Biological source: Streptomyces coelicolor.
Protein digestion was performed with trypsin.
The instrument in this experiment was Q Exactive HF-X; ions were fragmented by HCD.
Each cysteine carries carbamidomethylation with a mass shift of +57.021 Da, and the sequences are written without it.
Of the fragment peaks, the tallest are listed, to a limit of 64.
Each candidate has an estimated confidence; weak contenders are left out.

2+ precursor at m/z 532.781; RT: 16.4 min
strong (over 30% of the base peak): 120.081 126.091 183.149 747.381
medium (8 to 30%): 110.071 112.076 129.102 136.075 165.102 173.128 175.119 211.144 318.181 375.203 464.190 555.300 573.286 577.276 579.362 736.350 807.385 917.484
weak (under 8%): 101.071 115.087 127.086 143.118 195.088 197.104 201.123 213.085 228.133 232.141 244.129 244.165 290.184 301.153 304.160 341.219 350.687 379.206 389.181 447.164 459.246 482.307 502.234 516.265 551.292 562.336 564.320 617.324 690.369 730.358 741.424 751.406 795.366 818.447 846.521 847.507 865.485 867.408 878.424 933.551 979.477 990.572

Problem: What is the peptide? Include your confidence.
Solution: FK(+42.01)GIICER
Reliability: near certain, 99%

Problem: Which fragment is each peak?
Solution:
120.081	immonium F
126.091	immonium K(ac)-NH3
143.118	immonium K(ac)
175.119	y_1
290.184	a_2
301.153	b_2-NH3
304.160	y_2
318.181	b_2
341.219	internal-K(+42.01)GI
375.203	b_3
447.164	y_3-NH3
459.246	y_7 2+
464.190	y_3
577.276	y_4
730.358	y_6-NH3
747.381	y_6
917.484	y_7

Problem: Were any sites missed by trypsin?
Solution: Missed sites: 0.

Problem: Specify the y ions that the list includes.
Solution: y1, y2, y3, y4, y6 and y7.

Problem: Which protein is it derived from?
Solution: DNA-directed RNA polymerase subunit beta' (rpoC, Q8CJT1), residues 70 to 77.

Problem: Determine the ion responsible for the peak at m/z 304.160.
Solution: The peak at m/z 304.160 is y_2: the last 2 residues (ER), charge 1+.